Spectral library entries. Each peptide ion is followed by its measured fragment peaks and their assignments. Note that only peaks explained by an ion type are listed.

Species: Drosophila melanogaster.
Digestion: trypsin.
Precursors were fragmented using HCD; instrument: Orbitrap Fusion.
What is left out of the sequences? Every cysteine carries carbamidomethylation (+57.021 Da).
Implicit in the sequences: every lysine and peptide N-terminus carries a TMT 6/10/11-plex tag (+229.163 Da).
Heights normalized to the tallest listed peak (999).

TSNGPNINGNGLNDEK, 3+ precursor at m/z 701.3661
	230.170	999 (intact tag)
	800.409	877 (b6)
	376.275	613 (y1)
	734.386	555 (y4)
	589.314	506 (b4)
	505.319	447 (y2)
	532.292	249 (b3)
	620.344	220 (y3)
	772.414	176 (a6)
	418.250	168 (b2)
	331.217	155 (b1)
	172.072	148 (internal NG)
	212.103	146 (internal PN)
	504.299	117 (a3)
	913.495	110 (b7)
	343.135	101 (internal NGNG)
	571.302	99 (b4-H2O)
	904.492	92 (y6)
	269.123	90 (internal NGP)
	885.495	85 (a7)
	783.385	85 (b6-NH3)
	717.359	85 (y4-NH3)
	572.285	82 (b4-NH3)
	487.307	77 (y2-H2O)
	285.155	70 (internal ING)
How sure: 99%